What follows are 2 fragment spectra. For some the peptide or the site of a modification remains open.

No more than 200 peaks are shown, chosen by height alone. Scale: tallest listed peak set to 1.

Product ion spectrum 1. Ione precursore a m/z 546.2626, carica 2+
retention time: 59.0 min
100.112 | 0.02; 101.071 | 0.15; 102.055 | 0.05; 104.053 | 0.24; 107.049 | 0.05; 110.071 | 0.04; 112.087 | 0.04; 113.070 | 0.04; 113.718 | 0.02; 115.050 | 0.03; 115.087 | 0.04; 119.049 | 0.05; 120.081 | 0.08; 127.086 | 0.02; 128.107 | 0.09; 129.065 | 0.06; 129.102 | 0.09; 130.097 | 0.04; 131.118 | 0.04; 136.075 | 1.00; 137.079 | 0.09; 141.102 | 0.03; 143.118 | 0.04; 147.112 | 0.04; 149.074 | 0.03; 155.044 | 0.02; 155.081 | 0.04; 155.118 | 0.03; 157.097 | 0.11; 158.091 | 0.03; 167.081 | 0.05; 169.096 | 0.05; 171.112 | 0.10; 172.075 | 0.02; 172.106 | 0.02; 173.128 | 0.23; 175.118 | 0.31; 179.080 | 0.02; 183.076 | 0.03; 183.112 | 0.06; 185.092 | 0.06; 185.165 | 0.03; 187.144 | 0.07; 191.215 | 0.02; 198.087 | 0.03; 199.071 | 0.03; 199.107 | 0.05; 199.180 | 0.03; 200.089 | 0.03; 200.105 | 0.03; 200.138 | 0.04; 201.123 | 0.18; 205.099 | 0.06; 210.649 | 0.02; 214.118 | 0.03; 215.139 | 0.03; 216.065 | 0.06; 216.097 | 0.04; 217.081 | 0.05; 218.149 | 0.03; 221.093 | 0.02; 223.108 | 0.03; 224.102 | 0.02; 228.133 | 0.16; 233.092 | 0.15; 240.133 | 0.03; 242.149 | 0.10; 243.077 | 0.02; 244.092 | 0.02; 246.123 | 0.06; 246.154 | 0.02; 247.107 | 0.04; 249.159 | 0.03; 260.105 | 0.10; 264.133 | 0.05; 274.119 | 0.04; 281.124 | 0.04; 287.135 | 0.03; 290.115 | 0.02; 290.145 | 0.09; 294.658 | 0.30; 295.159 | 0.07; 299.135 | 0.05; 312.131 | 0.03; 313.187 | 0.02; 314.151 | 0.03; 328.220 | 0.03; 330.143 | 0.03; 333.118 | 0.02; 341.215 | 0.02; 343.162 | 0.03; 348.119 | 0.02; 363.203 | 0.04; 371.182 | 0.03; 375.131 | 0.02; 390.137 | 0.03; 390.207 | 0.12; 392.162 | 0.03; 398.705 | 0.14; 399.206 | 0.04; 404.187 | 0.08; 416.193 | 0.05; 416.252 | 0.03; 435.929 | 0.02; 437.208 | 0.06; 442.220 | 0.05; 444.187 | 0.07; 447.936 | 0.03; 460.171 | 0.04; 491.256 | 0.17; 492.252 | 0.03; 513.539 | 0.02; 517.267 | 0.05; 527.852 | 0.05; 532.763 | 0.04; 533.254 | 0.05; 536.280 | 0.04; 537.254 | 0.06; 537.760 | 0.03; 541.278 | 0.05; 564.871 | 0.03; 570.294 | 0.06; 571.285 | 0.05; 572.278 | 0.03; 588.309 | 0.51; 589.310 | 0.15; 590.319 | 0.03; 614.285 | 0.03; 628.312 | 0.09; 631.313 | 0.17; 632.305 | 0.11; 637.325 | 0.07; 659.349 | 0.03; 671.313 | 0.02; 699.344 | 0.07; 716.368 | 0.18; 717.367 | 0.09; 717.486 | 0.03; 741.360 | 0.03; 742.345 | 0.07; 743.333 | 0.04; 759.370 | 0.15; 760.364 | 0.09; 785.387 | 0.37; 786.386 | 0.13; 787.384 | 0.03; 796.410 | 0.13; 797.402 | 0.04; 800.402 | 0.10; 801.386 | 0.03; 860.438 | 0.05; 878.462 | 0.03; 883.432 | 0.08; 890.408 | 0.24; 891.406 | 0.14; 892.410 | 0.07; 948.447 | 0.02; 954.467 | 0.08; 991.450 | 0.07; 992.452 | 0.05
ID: VTMQNLNDR via the M+1 peak - uncertain, 40%; or none of these - uncertain, 60%
Annotation: [(101.071, "Imm-Q"), (104.053, "Imm-M"), (112.087, "Imm-R-NH3"), (158.091, "y1-NH3+"), (173.128, "a2+"), (175.118, "y1+"), (183.112, "b2-H2O+"), (201.123, "b2+"), (290.145, "y2+"), (314.151, "b3-H2O+"), (343.162, "internal-LND"), (371.182, "y6-H2O++"), (404.187, "y3+"), (517.267, "y4+"), (537.254, "prec-NH3++"), (537.760, "prec-NH3++ M+1"), (614.285, "y5-NH3+"), (631.313, "y5+"), (632.305, "y5+ M+1"), (741.360, "y6-H2O+"), (742.345, "y6-NH3+"), (759.370, "y6+"), (760.364, "y6+ M+1"), (801.386, "b7+"), (890.408, "y7+"), (891.406, "y7+ M+1"), (892.410, "y7+ M+2"), (991.450, "y8+"), (992.452, "y8+ M+1")]

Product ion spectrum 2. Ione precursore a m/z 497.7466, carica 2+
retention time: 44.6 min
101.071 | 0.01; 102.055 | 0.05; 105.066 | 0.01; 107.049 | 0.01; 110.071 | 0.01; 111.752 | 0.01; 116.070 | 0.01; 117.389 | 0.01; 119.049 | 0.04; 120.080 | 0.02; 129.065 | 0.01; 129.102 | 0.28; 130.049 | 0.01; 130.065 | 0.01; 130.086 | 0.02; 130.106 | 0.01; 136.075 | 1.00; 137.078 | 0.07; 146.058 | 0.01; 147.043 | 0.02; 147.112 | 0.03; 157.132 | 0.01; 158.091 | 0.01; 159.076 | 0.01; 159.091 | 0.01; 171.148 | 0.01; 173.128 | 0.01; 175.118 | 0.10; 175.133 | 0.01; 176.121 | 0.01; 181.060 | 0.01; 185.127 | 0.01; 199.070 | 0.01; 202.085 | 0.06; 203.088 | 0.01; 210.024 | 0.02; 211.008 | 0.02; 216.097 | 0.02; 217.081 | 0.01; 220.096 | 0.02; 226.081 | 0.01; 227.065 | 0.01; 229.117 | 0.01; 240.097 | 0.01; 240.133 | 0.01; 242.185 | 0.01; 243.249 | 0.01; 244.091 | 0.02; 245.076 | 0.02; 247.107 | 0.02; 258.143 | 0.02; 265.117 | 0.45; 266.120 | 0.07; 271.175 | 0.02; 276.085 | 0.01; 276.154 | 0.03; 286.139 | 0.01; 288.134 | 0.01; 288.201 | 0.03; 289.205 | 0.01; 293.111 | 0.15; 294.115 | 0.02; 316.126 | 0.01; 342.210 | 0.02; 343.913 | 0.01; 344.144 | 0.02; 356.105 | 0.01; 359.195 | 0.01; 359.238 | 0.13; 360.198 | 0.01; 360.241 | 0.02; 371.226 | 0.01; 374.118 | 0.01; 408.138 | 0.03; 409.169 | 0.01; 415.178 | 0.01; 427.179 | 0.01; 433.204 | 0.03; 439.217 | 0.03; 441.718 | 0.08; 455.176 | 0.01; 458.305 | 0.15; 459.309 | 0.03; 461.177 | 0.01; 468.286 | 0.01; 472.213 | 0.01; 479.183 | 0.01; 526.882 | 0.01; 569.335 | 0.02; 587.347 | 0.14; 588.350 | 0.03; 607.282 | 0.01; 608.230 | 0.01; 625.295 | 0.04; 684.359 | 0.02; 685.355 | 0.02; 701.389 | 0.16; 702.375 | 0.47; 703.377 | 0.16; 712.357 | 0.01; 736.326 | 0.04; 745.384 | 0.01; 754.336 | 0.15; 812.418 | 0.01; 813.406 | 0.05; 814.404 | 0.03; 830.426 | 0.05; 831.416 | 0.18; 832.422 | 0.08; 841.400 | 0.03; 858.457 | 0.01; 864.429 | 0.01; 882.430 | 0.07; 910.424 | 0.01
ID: unassigned

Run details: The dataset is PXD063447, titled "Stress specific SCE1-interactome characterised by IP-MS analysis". The sample material stems from Arabidopsis thaliana. Stress-specific interactors of the SUMO E2 enzyme SCE1 were studied by anti-GFP immunoprecipitation from Arabidopsis root cultures under control, salt, mannitol and flg22 treatments. Root lines expressing GFP-tagged VAM3 or SHR served as negative controls for non-specific binding. The protease used was trypsin. The mass spectrometer used for acquisition was Q Exactive.